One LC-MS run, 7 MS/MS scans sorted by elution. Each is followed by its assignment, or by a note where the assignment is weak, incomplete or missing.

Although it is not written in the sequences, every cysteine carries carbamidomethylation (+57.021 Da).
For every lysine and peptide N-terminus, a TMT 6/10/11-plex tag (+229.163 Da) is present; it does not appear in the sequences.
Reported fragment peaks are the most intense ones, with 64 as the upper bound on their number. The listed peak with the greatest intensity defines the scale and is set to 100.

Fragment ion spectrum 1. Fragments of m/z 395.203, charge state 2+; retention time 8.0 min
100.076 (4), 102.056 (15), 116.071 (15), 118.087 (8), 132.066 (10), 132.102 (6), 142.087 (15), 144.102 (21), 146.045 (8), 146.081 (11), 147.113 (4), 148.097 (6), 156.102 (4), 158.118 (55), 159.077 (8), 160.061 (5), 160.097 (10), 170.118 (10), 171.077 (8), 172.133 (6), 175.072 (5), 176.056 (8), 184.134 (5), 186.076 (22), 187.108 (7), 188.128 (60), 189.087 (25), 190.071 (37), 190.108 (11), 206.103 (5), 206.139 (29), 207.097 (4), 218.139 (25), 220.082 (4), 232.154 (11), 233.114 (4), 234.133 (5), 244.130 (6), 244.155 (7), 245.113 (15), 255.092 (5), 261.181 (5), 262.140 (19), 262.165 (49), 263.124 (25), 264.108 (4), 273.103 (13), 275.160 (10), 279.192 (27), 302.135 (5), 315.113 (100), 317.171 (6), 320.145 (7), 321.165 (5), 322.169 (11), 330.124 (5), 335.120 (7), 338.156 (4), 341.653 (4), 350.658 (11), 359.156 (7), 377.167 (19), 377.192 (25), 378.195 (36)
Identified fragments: nothing assigned
Best match: no peptide assigned
Observed mass: 788.391 Da

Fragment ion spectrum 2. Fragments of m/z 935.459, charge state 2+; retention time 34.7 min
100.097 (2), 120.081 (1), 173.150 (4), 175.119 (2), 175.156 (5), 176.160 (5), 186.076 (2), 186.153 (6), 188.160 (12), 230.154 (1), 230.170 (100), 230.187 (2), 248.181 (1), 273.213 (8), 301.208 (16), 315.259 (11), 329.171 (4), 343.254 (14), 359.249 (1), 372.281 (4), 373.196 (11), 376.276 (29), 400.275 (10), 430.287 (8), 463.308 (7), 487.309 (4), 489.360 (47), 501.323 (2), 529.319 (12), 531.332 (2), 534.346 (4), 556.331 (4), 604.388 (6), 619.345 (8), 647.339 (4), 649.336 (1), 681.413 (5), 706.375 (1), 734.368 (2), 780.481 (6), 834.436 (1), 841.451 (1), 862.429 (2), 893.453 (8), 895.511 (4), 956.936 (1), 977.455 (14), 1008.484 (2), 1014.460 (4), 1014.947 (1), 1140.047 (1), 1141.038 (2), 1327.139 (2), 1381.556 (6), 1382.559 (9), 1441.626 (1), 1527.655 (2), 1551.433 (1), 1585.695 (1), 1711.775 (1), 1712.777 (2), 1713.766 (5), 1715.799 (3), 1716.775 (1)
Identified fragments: y1 (376.276), y2 (489.360), y3 (604.388), y5 (893.453), y6 (1008.484), y11 (1527.655), b1 (343.254), b2 (430.287), b3 (487.309), b4 (647.339), b5 (734.368), b6 (862.429), b7 (977.455), b10 (1381.556), y1-17 (359.249), a1 (315.259), a4 (619.345), a5 (706.375), a6 (834.436), whole tag (230.170), b10 13C (1382.559)
Best match: LSGCSQDCEDLK
Confidence in the match: very strong, 99%
Modified residues: only the fixed ones | Observed mass: 1868.903 Da | Residues whose order the peaks leave open: C8-E9

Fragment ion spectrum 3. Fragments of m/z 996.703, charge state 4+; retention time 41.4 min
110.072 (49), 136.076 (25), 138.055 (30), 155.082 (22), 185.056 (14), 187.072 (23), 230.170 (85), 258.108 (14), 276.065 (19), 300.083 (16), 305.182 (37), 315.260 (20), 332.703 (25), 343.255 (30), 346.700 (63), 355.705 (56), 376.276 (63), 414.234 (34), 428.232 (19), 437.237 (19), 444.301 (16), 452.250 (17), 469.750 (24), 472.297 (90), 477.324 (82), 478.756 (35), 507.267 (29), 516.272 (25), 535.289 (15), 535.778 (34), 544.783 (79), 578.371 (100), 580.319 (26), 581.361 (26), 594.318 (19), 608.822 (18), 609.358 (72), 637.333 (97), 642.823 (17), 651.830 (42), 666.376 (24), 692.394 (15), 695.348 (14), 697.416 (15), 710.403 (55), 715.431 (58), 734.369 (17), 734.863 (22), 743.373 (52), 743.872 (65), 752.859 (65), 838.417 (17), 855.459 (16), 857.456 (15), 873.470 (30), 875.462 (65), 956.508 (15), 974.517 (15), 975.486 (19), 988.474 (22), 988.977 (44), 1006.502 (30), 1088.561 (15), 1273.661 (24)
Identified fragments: y1 (376.276), y2 (477.324), y3 (578.371), y4 (715.431), y5 (875.462), y6 (1006.502), y8(2+) (608.822), y9 (1273.661), y9(2+) (637.333), y11(2+) (743.373), b1 (343.255), b2 (472.297), b3 (609.358), b3(2+) (305.182), b4 (710.403), b4(2+) (355.705), b5 (873.470), b5(2+) (437.237), b6 (974.517), b7(2+) (516.272), b8 (1088.561), b8(2+) (544.783), b9(2+) (594.318), b10(2+) (651.830), b11(2+) (695.348), b12(2+) (752.859), y4-18 (697.416), y5-18 (857.456), y11-18(2+) (734.369), y11-17(2+) (734.863), b4-18 (692.394), b4-18(2+) (346.700), b5-18 (855.459), b5-18(2+) (428.232), b6-18 (956.508), b6-18(2+) (478.756), b7-18(2+) (507.267), b8-18(2+) (535.778), b10-18(2+) (642.823), a1 (315.260), a2 (444.301), a3 (581.361), internal GP (155.082), internal GE (187.072), internal GEA (258.108), internal DC (276.065), imm(H) (110.072), imm(Y) (136.076), whole tag (230.170), y11(2+) 13C (743.872)
Best match: IEHTYTGGVDSDLGEAM[+15.9949]SDCDPDGPLMCHTTK
Confidence in the match: very strong, 99%
Modified residues: oxidation on M17 | Observed mass: 3982.783 Da | Residues whose order the peaks leave open: L13-D21, P22-D23, P25-L26

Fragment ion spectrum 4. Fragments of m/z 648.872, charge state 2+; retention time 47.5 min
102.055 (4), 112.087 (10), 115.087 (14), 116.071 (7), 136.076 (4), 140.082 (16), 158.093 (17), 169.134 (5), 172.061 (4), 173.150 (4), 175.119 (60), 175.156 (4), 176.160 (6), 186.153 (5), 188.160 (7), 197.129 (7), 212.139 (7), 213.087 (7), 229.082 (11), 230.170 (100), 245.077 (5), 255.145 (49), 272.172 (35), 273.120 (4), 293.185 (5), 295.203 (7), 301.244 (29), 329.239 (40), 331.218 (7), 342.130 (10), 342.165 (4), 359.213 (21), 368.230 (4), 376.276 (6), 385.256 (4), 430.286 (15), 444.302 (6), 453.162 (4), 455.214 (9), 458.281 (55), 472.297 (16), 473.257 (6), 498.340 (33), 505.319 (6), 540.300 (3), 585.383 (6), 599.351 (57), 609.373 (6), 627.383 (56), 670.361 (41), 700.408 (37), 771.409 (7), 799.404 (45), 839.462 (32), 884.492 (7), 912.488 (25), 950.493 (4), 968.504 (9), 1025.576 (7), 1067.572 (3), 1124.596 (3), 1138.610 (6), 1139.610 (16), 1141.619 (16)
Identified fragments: y1 (175.119), y2 (272.172), y3 (385.256), y4 (498.340), y5 (627.383), y7 (839.462), y8 (968.504), b1 (329.239), b2 (458.281), b4 (670.361), b5 (799.404), b6 (912.488), b7 (1025.576), y1-17 (158.093), y2-17 (255.145), y3-17 (368.230), y5-18 (609.373), y8-18 (950.493), a1 (301.244), a2 (430.286), a5 (771.409), a6 (884.492), internal PD (213.087), internal DE (245.077), internal EPD (342.130), internal PDEL (455.214), imm(E) (102.055), imm(R-17) (112.087), whole tag (230.170)
Best match: VEPDELLPR
Confidence in the match: very strong, 99%
Modified residues: only the fixed ones | Observed mass: 1295.729 Da | Residues whose order the peaks leave open: P3-D4

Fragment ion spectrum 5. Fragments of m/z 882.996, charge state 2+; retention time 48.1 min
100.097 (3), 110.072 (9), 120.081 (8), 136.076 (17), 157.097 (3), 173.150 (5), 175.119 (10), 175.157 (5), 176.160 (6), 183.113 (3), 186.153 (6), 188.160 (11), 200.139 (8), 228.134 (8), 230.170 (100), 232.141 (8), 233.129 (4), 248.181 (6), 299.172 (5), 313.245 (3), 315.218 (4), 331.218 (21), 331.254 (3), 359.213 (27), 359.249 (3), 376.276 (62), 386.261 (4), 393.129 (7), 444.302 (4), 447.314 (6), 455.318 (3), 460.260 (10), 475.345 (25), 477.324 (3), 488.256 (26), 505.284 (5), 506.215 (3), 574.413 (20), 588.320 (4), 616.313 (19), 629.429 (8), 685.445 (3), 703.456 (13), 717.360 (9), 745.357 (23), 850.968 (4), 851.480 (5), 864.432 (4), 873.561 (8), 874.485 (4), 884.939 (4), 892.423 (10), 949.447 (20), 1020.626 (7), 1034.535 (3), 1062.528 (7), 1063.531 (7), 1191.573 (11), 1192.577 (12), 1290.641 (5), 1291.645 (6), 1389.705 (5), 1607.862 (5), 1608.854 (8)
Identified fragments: y1 (376.276), y2 (475.345), y3 (574.413), y4 (703.456), y6 (873.561), y7 (1020.626), b1 (359.213), b2 (488.256), b3 (616.313), b4 (745.357), b5 (892.423), b6 (949.447), b7 (1062.528), b8 (1191.573), b9 (1290.641), b10 (1389.705), y1-17 (359.249), y4-18 (685.445), a1 (331.218), a2 (460.260), a3 (588.320), a4 (717.360), a5 (864.432), a7 (1034.535), precursor-17(2+) (874.485), imm(F) (120.081), whole tag (230.170), b7 13C (1063.531), b8 13C (1192.577), b9 13C (1291.645)
Best match: EEQEFGIEVVK
Confidence in the match: very strong, 99%
Modified residues: only the fixed ones | Observed mass: 1763.977 Da | Residues whose order the peaks leave open: none

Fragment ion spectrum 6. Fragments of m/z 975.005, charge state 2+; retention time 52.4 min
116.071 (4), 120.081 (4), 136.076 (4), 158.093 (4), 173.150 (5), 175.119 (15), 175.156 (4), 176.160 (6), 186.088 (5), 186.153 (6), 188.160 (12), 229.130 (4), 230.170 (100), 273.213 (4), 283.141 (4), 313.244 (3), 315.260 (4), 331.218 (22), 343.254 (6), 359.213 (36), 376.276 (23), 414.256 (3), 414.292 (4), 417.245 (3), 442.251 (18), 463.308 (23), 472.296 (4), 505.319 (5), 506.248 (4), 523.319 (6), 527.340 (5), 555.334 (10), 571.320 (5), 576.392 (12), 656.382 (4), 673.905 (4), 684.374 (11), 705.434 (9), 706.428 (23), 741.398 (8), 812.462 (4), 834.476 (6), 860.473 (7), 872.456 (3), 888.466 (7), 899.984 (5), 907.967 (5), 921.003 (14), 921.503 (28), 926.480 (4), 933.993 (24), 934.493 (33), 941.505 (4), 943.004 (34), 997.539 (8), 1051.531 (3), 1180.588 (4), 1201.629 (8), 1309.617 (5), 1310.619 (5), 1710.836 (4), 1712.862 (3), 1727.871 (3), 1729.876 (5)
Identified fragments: y1 (376.276), y2 (463.308), y3 (576.392), y4 (705.434), y5 (834.476), y6 (997.539), y8 (1201.629), b1 (359.213), b2 (506.248), b2-64 (442.251), b3-64 (555.334), b4-64 (684.374), b5-64 (741.398), b6-64 (888.466), b7-64 (1051.531), b9-64 (1309.617), a1 (331.218), precursor-64(2+) (943.004), imm(F) (120.081), imm(Y) (136.076), whole tag (230.170), b9-64 13C (1310.619)
Best match: EM[+15.9949]LEGFYEEISK
Confidence in the match: very strong, 99%
Modified residues: oxidation on M2 | Observed mass: 1947.995 Da | Residues whose order the peaks leave open: L3-E4, G5-F6

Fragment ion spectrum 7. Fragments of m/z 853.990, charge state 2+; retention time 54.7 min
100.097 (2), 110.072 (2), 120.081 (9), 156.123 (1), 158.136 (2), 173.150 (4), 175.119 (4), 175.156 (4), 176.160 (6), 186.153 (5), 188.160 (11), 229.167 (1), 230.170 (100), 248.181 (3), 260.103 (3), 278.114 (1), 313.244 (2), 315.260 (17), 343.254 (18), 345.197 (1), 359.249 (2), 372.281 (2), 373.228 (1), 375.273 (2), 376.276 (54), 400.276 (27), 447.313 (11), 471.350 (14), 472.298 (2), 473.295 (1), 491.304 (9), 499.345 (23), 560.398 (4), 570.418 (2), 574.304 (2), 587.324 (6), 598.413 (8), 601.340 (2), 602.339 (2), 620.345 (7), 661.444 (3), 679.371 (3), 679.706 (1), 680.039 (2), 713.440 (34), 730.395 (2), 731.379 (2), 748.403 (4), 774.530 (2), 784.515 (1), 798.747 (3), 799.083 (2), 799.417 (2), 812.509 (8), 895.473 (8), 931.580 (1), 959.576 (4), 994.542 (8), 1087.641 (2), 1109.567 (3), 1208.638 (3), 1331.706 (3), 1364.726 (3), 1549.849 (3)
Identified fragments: y1 (376.276), y2 (491.304), y3 (620.345), y4 (748.403), y5 (895.473), y6 (994.542), y7 (1109.567), y8 (1208.638), y10 (1364.726), b1 (343.254), b2 (400.276), b3 (499.345), b4 (598.413), b5 (713.440), b6 (812.509), b7 (959.576), b8 (1087.641), b10 (1331.706), y1-17 (359.249), y2-18 (473.295), y3-18 (602.339), y4-18 (730.395), y4-17 (731.379), a1 (315.260), a2 (372.281), a3 (471.350), a4 (570.418), a6 (784.515), a7 (931.580), imm(F) (120.081), whole tag (230.170)
Best match: LGVVDVFQEDK
Confidence in the match: very strong, 99%
Modified residues: only the fixed ones | Observed mass: 1705.965 Da | Residues whose order the peaks leave open: none

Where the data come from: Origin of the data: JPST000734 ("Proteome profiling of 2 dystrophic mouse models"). The specimen is from Mus musculus. The digestion used trypsin. Fragment spectra were generated by HCD and measured on Q Exactive.